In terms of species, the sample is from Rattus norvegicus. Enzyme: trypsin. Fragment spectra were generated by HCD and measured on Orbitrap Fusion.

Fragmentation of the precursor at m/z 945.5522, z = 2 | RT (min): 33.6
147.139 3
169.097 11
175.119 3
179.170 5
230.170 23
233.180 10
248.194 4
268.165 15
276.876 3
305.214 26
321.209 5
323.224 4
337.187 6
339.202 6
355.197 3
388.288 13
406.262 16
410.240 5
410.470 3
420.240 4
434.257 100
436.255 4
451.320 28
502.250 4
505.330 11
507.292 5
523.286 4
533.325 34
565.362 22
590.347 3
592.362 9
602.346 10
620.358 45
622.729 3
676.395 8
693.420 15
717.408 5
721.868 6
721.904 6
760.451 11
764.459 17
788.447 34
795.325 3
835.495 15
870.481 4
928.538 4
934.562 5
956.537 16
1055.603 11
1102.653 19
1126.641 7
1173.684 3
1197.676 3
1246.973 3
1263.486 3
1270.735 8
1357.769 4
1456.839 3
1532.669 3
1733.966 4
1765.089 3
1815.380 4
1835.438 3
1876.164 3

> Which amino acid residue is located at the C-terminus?
K = lysine.

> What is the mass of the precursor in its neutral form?
It is 1889.090 Da, since (m/z − 1.00728) × 2 gives that value.

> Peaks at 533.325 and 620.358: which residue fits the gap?
Here the gap is 87.033, a match for serine (S) with its residue mass of 87.032.

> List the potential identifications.
1. [TMTpro]-EVSPAPAVAAQNK[TMTpro], probability 0.99

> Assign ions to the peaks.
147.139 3 ?
169.097 11 internal PA
175.119 3 ?
179.170 5 ?
230.170 23 ?
233.180 10 ?
248.194 4 ?
268.165 15 internal PAV
276.876 3 ?
305.214 26 cleaved tag
321.209 5 ?
323.224 4 ?
337.187 6 internal PAPA
339.202 6 internal APAV
355.197 3 internal VSPA
388.288 13 ?
406.262 16 a1+
410.240 5 internal PAVAA
410.470 3 ?
420.240 4 ?
434.257 100 b1+
436.255 4 internal PAPAV
451.320 28 y1+
502.250 4 ?
505.330 11 a2+
507.292 5 internal PAPAVA
523.286 4 ?
533.325 34 b2+
565.362 22 y2+
590.347 3 ?
592.362 9 a3+
602.346 10 b3-H2O+
620.358 45 b3+
622.729 3 ?
676.395 8 y3-NH3+
693.420 15 y3+
717.408 5 b4+
721.868 6 ?
721.904 6 ?
760.451 11 a5+
764.459 17 y4+
788.447 34 b5+
795.325 3 ?
835.495 15 y5+
870.481 4 ?
928.538 4 a7+
934.562 5 y6+
956.537 16 b7+
1055.603 11 b8+
1102.653 19 y8+
1126.641 7 b9+
1173.684 3 y9+
1197.676 3 b10+
1246.973 3 ?
1263.486 3 ?
1270.735 8 y10+
1357.769 4 y11+
1456.839 3 y12+
1532.669 3 ?
1733.966 4 ?
1765.089 3 ?
1815.380 4 ?
1835.438 3 ?
1876.164 3 ?